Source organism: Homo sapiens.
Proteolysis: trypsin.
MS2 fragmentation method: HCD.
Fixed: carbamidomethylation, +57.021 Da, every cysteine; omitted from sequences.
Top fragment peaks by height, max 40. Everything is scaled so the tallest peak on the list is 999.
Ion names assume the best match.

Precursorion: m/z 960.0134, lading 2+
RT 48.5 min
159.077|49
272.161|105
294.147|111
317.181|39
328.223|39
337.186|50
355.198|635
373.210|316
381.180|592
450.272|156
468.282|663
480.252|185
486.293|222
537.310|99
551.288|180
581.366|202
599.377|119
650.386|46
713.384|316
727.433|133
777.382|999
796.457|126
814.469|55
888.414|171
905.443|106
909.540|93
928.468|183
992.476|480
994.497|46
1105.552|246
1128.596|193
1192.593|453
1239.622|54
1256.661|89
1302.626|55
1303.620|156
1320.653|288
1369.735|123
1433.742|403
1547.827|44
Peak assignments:
294.147 → y2
381.180 → y3
480.252 → y4
551.288 → y5
777.382 → y7
905.443 → y8
992.476 → y9
1105.552 → y10
1192.593 → y11
1320.653 → y12
1433.742 → y13
159.077 → b2
272.161 → b3
373.210 → b4
486.293 → b5
599.377 → b6
727.433 → b7
814.469 → b8
317.181 → y3-CH4SO
713.384 → y7-CH4SO
888.414 → y8-NH3
1128.596 → y11-CH4SO
1302.626 → y12-H2O
1303.620 → y12-NH3
1369.735 → y13-CH4SO
355.198 → b4-H2O
468.282 → b5-H2O
581.366 → b6-H2O
796.457 → b8-H2O
909.540 → b9-H2O
328.223 → internal-LTI
Proposed peptide: SALTILQSLSQPEAVSM(+15.99)K
Probability: 99%
Chemical formula: C82H143N21O29S
Precursor error: +2.1 ppm
Cleavages seen: 14 of 17
Source protein: DNA helicase MCM9 (MCM9, Q9NXL9)